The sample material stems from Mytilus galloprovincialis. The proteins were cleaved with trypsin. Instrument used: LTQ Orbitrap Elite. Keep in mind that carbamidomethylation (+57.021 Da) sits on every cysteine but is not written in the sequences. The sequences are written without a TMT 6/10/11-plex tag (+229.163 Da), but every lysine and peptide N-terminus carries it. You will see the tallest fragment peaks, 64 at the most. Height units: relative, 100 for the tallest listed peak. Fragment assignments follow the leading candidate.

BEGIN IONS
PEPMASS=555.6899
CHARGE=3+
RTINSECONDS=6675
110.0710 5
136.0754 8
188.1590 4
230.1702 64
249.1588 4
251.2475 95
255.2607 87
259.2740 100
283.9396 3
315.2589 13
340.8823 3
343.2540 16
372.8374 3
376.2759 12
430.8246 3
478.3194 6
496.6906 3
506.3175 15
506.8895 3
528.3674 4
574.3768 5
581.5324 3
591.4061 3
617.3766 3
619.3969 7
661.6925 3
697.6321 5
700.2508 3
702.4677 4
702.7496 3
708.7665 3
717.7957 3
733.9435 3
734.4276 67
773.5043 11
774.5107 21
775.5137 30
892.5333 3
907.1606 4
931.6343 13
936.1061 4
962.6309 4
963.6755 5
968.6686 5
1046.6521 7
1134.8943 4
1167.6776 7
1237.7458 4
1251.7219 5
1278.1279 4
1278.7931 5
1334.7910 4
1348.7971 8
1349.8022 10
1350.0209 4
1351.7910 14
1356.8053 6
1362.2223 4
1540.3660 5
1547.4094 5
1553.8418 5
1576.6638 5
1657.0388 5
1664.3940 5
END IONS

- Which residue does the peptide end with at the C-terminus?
  K (lysine).

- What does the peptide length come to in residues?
  8 residues in total.

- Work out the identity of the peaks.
  136.0754: imm. Y; 230.1702: whole tag; 315.2589: a1; 343.2540: b1; 376.2759: y1; 478.3194: a2; 506.3175: b2; 591.4061: a3; 619.3969: b3; 734.4276: b4; 931.6343: y4; 1046.6521: y5

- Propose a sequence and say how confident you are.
  LYLDPTKK (98%)

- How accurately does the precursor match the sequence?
  The error is -0.2 ppm, given a calculated m/z of 555.6900.